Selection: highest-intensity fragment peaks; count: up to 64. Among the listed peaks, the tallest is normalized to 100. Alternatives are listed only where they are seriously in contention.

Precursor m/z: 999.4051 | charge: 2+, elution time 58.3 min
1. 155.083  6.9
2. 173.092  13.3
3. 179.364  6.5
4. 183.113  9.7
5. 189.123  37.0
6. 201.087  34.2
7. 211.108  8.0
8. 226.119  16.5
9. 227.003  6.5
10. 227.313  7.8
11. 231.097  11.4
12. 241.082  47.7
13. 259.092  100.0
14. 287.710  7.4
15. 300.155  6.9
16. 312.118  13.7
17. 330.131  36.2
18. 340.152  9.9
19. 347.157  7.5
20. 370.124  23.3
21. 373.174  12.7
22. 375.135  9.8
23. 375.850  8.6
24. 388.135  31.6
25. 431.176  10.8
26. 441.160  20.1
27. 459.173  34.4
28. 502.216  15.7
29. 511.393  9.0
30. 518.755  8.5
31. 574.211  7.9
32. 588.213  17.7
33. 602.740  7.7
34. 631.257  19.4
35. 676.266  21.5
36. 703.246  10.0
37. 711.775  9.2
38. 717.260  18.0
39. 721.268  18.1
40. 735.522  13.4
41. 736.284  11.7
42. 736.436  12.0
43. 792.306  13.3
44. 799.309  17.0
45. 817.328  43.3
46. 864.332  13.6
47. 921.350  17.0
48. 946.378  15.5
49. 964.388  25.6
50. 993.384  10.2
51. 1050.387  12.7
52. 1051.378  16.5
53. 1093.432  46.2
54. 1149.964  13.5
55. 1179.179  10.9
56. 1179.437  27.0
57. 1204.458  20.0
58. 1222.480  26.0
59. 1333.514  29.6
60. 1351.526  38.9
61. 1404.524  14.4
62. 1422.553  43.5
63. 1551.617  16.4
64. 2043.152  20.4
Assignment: ATAEEEGEFEEEAEEEVA, probability 99%
Elemental formula: C82H120N18O40
Calculated monoisotopic mass: 1996.7909 Da
Error: +2.4 ppm
Explained intensity: 50%
Bonds covered: 12 of 17
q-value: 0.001
Protein match: Tubulin beta-4B chain (TUBB4B, P68371)
Residues: 428-445
Organism: Homo sapiens
Observed mass: 1996.796 Da
Order not fixed by the main ion series: A1-T2, A3-E4, G7-E8, V17-A18
Fragment ions: b_2-H2O (155.08), b_2 (173.09), y_2 (189.12), b_3-H2O (226.12), y_3-H2O (300.16), internal AEE-H2O (312.12), internal AEE (330.13), internal EEE-H2O (370.12), b_4 (373.17), internal EEE (388.14), internal TAEE (431.18), internal AEEE (459.17), b_5 (502.22), b_6 (631.26), b_8-H2O (799.31), b_8 (817.33), b_9-H2O (946.38), b_9 (964.39), b_10 (1093.43), b_11-H2O (1204.46), b_11 (1222.48), b_12-H2O (1333.51), b_12 (1351.53), b_13-H2O (1404.52), b_13 (1422.55), b_14 (1551.62)

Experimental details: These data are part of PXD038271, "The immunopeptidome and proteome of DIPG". The sample was taken from Homo sapiens. The analysis was done without digesting the sample with a protease.